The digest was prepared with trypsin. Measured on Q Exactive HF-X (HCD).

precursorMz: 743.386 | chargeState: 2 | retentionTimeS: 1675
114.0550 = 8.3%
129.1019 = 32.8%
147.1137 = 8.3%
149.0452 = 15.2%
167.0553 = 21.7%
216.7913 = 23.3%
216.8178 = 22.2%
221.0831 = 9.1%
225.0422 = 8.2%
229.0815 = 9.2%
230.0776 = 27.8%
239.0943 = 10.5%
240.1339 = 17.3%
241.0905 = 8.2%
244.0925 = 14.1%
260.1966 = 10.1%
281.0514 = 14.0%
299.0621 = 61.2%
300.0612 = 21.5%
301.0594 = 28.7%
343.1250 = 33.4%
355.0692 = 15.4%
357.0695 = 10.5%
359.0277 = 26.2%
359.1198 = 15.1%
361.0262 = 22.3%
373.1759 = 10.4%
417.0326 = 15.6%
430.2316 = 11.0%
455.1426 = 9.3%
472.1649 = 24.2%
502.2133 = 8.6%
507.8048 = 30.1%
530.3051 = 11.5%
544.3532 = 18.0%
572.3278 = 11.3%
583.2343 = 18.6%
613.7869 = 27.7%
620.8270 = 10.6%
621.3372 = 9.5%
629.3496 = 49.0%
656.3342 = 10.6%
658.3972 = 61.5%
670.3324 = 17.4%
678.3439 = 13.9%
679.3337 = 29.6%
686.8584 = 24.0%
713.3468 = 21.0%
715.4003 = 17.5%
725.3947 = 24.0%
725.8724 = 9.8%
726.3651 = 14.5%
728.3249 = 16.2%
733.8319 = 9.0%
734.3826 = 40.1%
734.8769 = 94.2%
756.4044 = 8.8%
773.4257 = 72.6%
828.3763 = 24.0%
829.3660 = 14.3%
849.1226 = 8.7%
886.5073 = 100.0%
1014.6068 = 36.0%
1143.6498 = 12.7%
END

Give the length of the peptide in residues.
It contains 12 residues.

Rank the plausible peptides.
#1 (+42.01)-ADNEKLDNQRLK (confident)

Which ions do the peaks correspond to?
147.1137 = y1; 260.1966 = y2; 544.3532 = y4; 658.3972 = y5; 773.4257 = y6; 886.5073 = y7; 1014.6068 = y8; 507.8048 = y8(2+); 1143.6498 = y9; 572.3278 = y9(2+); 629.3496 = y10(2+); 686.8584 = y11(2+); 114.0550 = b1; 229.0815 = b2; 343.1250 = b3; 472.1649 = b4; 713.3468 = b6; 828.3763 = b7; 613.7869 = b10(2+); 670.3324 = b11(2+); 129.1019 = y1-18; 756.4044 = y6-17; 620.8270 = y10-17(2+); 678.3439 = y11-17(2+); 455.1426 = b4-17; 583.2343 = b5-17; 734.3826 = precursor-18(2+); 734.8769 = precursor-17(2+); 230.0776 = internal DN; 244.0925 = internal NE; 359.1198 = internal DNE

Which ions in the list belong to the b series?
b1, b2, b3, b4, b6, b7, b10 and b11.

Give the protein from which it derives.
Importin subunit alpha-3 (Kpna4, O35343), residues 2 to 13.